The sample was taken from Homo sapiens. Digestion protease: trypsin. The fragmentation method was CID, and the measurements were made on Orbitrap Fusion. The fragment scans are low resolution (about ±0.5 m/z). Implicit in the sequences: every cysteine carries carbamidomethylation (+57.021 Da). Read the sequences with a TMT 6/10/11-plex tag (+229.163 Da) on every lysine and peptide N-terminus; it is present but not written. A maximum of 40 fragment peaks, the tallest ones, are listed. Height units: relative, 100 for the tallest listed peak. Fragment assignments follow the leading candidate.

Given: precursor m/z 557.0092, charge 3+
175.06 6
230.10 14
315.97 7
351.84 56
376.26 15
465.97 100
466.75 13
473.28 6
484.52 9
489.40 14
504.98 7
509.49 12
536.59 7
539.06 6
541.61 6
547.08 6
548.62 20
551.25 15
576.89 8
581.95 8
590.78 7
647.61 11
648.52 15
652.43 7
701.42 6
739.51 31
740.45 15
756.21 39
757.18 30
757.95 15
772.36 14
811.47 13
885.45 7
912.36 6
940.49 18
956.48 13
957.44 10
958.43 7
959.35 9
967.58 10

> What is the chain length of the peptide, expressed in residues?
Residue count: 8.

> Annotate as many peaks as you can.
376.26: y1+; 489.40: y2+; 652.43: y3+; 739.51: y4+; 967.58: y6+; 484.52: y6++; 351.84: b2++; 465.97: b4++; 509.49: b5++; 590.78: b6++; 647.61: b7++; 581.95: b6-H2O++; 551.25: precursor-H2O+++; 740.45: y4+ M+1

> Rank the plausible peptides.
{"KDLDSYLK": "confident, 99%"}

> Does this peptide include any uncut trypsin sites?
Total missed: 1 (after K1).

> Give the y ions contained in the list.
y1, y2, y3, y4 and y6.

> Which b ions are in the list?
b2, b4, b5, b6 and b7.

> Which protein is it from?
CCR4-NOT transcription complex subunit 1 (CNOT1, A5YKK6), residues 2178 to 2185.